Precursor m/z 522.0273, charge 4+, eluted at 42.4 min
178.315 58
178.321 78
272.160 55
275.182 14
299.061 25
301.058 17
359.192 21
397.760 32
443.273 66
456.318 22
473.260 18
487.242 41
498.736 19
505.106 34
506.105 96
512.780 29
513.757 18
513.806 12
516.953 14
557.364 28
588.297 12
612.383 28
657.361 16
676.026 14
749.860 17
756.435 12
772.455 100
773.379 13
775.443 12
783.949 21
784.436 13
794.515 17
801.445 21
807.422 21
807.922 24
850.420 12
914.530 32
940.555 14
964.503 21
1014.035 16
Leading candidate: RTLSLRPDDLEHYKGER
Estimated probability: 90%
Molecular formula: C89H145N29O29; Theoretical neutral mass: 2084.0763 Da; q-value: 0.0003
Identified fragments:
275.182 c2
473.260 z4
657.361 c11^2
749.860 z12^2
773.379 z6
807.422 c13^2
807.922 c13^2 isotope
964.503 c16^2
Probable second peptide in the scan: SAISGATPVLK [z=2] - b3 272.160, b4 359.192, y4 456.318, y5 557.364, b7 588.297, y8 772.455

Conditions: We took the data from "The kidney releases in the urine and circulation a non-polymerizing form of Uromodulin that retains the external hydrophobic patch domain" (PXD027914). Sample conditions: organism: Homo sapiens; method: Orbitrap Fusion Lumos, trypsin digest, EThcD. Protein cleavage by trypsin. The technique used to fragment the peptides was EThcD.